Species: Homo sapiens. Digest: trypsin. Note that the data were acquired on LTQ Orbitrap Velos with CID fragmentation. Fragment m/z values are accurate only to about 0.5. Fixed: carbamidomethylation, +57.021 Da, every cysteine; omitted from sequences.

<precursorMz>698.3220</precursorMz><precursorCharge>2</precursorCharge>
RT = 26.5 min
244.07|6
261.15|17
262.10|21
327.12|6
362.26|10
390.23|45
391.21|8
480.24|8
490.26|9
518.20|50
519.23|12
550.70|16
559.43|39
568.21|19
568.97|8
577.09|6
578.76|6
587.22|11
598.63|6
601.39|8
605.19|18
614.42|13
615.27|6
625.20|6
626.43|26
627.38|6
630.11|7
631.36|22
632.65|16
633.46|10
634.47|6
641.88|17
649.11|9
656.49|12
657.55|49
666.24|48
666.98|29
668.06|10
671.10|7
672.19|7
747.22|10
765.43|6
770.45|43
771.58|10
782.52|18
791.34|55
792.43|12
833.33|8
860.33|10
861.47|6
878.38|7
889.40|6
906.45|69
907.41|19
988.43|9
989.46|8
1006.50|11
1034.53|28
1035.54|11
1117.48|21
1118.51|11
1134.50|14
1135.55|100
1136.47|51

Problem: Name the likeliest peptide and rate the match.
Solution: LM[Oxidation]TQDCLQQSR (confidence 99%)

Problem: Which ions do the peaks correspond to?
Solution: 261.15 (b2), 262.10 (y2), 362.26 (b3), 390.23 (y3), 391.21 (y3 M+1), 490.26 (b4), 518.20 (y4), 519.23 (y4 M+1), 559.43 (y9-H2O(2+)), 568.21 (y9(2+)), 587.22 (b5-H2O), 605.19 (b5), 631.36 (y5), 641.88 (y10(2+)), 747.22 (b6-H2O), 765.43 (b6), 791.34 (y6), 792.43 (y6 M+1), 860.33 (b7-H2O), 878.38 (b7), 889.40 (y7-NH3), 906.45 (y7), 907.41 (y7 M+1), 988.43 (b8-H2O), 1006.50 (b8), 1034.53 (y8), 1035.54 (y8 M+1), 1117.48 (b9-NH3 or y9-H2O), 1134.50 (b9), 1135.55 (y9), 1136.47 (y9 M+1)

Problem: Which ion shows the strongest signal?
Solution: m/z 1135.55 is assigned as y9, that is, the last 9 residues (TQDCLQQSR), charge 1+.